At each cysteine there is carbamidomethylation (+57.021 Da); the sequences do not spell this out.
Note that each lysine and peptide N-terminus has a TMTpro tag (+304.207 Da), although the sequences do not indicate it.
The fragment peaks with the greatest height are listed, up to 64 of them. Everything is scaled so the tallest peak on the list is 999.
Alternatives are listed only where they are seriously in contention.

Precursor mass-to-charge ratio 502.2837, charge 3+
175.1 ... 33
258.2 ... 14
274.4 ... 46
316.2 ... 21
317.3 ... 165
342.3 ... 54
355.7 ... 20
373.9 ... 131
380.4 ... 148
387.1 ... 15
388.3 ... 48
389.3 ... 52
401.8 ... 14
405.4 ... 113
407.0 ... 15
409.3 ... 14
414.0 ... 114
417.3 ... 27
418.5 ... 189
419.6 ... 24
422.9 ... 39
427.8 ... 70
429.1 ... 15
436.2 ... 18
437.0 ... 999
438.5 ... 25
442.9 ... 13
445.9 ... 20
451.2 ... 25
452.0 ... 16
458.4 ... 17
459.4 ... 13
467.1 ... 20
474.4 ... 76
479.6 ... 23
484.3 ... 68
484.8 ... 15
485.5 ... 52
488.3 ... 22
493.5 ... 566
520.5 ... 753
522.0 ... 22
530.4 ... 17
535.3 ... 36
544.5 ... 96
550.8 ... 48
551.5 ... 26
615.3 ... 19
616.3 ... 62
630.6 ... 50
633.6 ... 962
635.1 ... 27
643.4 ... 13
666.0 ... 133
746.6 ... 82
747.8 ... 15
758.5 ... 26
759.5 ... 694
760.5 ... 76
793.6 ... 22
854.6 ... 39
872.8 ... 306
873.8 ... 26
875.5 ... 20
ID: IPDEIIDMVR, very strong, 99%
Modifications: only the fixed ones
Molecular formula: C60[13C]7H114N14[15N]2O20S
Mass error: +0.1 ppm
Backbone bonds with an ion: 8 of 9
Organism: Mus musculus
Precursor neutral mass: 1503.829 Da
Order not shown by the fragments: P2-D3
Interpreted peaks:
175.1 ... 33 [n/a]
258.2 ... 14 [n/a]
274.4 ... 46 [y2]
316.2 ... 21 [n/a]
317.3 ... 165 [y5^2+]
342.3 ... 54 [n/a]
355.7 ... 20 [n/a]
373.9 ... 131 [y6^2+]
380.4 ... 148 [b4^2+]
387.1 ... 15 [n/a]
388.3 ... 48 [y3-NH3]
389.3 ... 52 [n/a]
401.8 ... 14 [n/a]
405.4 ... 113 [y3]
407.0 ... 15 [n/a]
409.3 ... 14 [n/a]
414.0 ... 114 [n/a]
417.3 ... 27 [n/a]
418.5 ... 189 [b1]
419.6 ... 24 [b1 isotope]
422.9 ... 39 [n/a]
427.8 ... 70 [n/a]
429.1 ... 15 [n/a]
436.2 ... 18 [n/a]
437.0 ... 999 [b5^2+]
438.5 ... 25 [y7^2+]
442.9 ... 13 [n/a]
445.9 ... 20 [n/a]
451.2 ... 25 [n/a]
452.0 ... 16 [n/a]
458.4 ... 17 [n/a]
459.4 ... 13 [n/a]
467.1 ... 20 [n/a]
474.4 ... 76 [n/a]
479.6 ... 23 [n/a]
484.3 ... 68 [n/a]
484.8 ... 15 [n/a]
485.5 ... 52 [n/a]
488.3 ... 22 [n/a]
493.5 ... 566 [b6^2+]
520.5 ... 753 [y4]
522.0 ... 22 [n/a]
530.4 ... 17 [n/a]
535.3 ... 36 [n/a]
544.5 ... 96 [y9^2+]
550.8 ... 48 [n/a]
551.5 ... 26 [n/a]
615.3 ... 19 [n/a]
616.3 ... 62 [n/a]
630.6 ... 50 [b3]
633.6 ... 962 [y5]
635.1 ... 27 [n/a]
643.4 ... 13 [n/a]
666.0 ... 133 [b9^2+]
746.6 ... 82 [y6]
747.8 ... 15 [y6 isotope]
758.5 ... 26 [n/a]
759.5 ... 694 [b4]
760.5 ... 76 [b4 isotope]
793.6 ... 22 [n/a]
854.6 ... 39 [n/a]
872.8 ... 306 [b5]
873.8 ... 26 [b5 isotope]
875.5 ... 20 [n/a]

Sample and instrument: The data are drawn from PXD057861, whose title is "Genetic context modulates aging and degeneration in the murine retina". Source organism: Mus musculus. Digestion was done with trypsin. Tandem mass spectra were obtained on Orbitrap Eclipse by means of CID fragmentation. The fragment scans are low resolution (about ±0.5 m/z).